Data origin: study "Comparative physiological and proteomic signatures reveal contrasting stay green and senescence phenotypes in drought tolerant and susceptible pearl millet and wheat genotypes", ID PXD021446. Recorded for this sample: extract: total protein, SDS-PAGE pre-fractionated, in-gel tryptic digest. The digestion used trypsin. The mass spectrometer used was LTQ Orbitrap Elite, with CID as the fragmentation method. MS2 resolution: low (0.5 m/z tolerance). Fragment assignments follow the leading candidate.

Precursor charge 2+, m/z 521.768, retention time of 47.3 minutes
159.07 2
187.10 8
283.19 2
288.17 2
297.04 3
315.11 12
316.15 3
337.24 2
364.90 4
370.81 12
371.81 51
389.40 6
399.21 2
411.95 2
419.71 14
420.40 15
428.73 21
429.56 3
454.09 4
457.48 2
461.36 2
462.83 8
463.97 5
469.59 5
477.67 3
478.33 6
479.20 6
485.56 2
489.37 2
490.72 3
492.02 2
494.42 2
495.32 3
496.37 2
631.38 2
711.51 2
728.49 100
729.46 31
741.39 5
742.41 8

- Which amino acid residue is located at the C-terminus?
  Arginine (R)

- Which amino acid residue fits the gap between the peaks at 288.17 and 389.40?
  Gap 101.23: threonine (T), residue mass 101.05.

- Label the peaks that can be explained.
  m/z 288.17: y2
m/z 389.40: y3
m/z 728.49: y6
m/z 364.90: y6^2
m/z 428.73: y7^2
m/z 187.10: b2
m/z 315.11: b3
m/z 711.51: y6-NH3
m/z 419.71: y7-H2O^2
m/z 297.04: b3-H2O
m/z 729.46: y6 isotope

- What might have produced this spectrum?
  DAQPNQTLR [0.99]

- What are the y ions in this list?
  y2, y3, y6 and y7.

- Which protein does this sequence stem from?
  Peroxidase (LOC123089495, A0A3B6IWQ1, Triticum aestivum), residues 147 to 155; number of other genes with the same peptide: 24.

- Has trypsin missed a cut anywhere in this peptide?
  Missed cleavages: none.